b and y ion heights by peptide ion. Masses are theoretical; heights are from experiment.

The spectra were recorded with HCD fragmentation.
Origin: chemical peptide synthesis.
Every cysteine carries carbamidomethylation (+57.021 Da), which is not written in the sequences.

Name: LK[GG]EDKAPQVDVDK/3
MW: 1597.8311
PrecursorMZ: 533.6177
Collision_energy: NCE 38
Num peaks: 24
147.11 45 y1
243.14 11 b3 2+
262.14 52 y2
356.23 13 b2
361.21 34 y3
400.22 3 b6 2+
400.71 49 y7 2+
448.75 2 b7 2+
476.24 42 y4
485.27 12 b3
512.77 3 b8 2+
557.79 2 y10 2+
575.30 48 y5
600.30 10 b4
619.82 6 b10 2+
622.31 7 y11 2+
703.36 24 y6
728.39 7 b5
743.38 17 y12 2+
799.43 22 b6
800.41 100 y7
871.45 23 y8
999.55 5 y9
1114.57 5 y10

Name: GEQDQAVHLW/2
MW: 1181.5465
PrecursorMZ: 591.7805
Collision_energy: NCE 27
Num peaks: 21
187.07 50 b2
205.10 27 y1
315.13 23 b3
318.18 22 y2
377.21 2 y6 2+
430.16 15 b4
433.19 2 b8 2+
455.24 100 y3
489.74 55 b9 2+
498.75 52 y8 2+
554.31 39 y4
558.22 6 b5
563.27 3 y9 2+
625.35 53 y5
629.25 12 b6
728.32 10 b7
753.40 29 y6
865.38 13 b8
868.43 76 y7
978.46 20 b9
996.49 38 y8

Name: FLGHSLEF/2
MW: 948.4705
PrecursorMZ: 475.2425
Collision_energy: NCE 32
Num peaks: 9
166.09 100 y1
261.16 5 b2
455.24 12 b4
542.27 19 b5
632.30 3 y5
655.36 14 b6
689.33 11 y6
784.40 25 b7
802.41 9 y7